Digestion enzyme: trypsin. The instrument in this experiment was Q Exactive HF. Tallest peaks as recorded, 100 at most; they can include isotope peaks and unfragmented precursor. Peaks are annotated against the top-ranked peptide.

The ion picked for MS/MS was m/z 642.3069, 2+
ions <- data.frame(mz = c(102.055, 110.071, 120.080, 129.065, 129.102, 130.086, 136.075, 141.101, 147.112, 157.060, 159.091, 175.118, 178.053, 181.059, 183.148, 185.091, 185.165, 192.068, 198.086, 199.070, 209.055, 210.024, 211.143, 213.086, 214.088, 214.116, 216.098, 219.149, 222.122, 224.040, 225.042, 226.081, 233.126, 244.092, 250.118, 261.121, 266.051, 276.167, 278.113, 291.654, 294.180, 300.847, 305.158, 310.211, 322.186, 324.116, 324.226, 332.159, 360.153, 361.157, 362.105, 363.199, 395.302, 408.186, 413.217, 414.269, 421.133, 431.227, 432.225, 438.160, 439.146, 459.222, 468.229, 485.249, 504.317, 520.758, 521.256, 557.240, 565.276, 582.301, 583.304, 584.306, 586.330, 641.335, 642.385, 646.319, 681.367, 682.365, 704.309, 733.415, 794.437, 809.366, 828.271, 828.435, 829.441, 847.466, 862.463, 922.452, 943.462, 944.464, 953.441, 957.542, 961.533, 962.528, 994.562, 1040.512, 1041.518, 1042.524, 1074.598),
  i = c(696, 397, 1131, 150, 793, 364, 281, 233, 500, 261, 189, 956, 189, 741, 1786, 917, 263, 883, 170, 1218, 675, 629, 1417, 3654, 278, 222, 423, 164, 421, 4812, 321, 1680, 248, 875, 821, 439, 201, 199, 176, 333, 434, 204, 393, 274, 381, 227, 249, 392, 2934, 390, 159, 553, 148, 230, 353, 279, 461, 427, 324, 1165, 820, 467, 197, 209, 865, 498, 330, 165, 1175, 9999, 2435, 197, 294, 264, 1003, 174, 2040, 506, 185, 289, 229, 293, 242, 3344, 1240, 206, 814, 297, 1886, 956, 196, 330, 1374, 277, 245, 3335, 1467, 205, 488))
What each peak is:
* 582.301 = y4
* 213.086 = int(PD)
* 828.435 = y6
* 1040.512 = y8
* 360.153 = int(PDF)
* 583.304 = y4 isotope
* 681.367 = y5
* 943.462 = y7
* 226.081 = b2-H2O
* 1041.518 = y8 isotope
* 829.441 = y6 isotope
* 565.276 = y4-NH3
* 438.160 = b4-H2O
* 120.080 = F immonium
* 175.118 = y1
* 944.464 = y7 isotope
* 185.091 = int(PD-CO)
* 244.092 = b2
* 439.146 = b4-NH3
* 102.055 = a1
* 682.365 = y5 isotope
* 520.758 = y8++
* 459.222 = int(PDFV)
* 261.121 = int(PY)
* 216.098 = a2
* 305.158 = y2-NH3
* 361.157 = int(PDF) isotope
* 322.186 = y2
* 521.256 = y8++ isotope
* 136.075 = Y immonium
* 214.088 = int(PD) isotope
* 233.126 = int(PY-CO)
* 324.116 = b3-NH3
* 485.249 = y3
* 1042.524 = y8 2nd isotope
* 584.306 = y4 2nd isotope
Hits:
1. ENPDFVPYFR (confidence 0.99)
PTMs: none
Elemental formula: C61H82N14O17
Precursor mass error: +0.8 ppm
Intensity explained: 61%
Cleavages seen: 8 of 9
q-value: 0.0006
Measured neutral mass: 1282.599 Da
Order taken from the database: E1-N2